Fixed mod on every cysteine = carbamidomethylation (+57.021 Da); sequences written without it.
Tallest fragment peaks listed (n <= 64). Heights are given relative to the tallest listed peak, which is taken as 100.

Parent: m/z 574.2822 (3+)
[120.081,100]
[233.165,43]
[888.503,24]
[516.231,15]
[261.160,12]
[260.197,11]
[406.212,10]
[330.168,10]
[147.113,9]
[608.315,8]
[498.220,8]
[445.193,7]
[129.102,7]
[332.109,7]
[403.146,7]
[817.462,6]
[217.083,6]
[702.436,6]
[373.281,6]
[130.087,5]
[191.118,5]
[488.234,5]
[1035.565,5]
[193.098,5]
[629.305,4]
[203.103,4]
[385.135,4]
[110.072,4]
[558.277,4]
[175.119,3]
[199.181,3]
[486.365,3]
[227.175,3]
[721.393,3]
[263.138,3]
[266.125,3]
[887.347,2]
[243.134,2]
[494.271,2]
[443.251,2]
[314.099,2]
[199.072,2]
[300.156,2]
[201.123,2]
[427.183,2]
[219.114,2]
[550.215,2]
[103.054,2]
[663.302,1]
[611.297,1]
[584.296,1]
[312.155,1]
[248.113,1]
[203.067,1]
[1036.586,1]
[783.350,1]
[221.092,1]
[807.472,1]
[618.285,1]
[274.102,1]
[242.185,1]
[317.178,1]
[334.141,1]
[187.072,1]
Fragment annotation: 147.113 = y1 +K; 260.197 = y2 +I; 187.072 = b2 +DA; 274.102 = b3 +S; 403.146 = b4 +E; 129.102 = y1-18; 130.087 = y1-17; 242.185 = y2-18; 385.135 = b4-18; 312.155 = internal DLT-18; 330.168 = internal DLT; 120.081 = immonium F
Interpretation: DASEVDLTEAGFPEIK
How sure: strong, 90%
Mods: none | Elemental formula: C75H117N17O29 | Precursor error: +2.6 ppm | Bonds covered: 5 of 15 | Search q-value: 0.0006 | Stretches of unproven order: D1-A2, V5-E14
Further peaks fit a co-eluting peptide: LFADSELILK (2+), giving 261.160 = b2; 373.281 = y3; 486.365 = y4; 663.302 = b6; 702.436 = y6; 817.462 = y7; 888.503 = y8; 1035.565 = y9

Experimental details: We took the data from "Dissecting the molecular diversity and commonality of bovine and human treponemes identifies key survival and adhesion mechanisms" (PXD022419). Sample conditions: organism: Treponema pedis; material: cell pellet. For digestion, trypsin was used. Acquisition instrument: Q Exactive.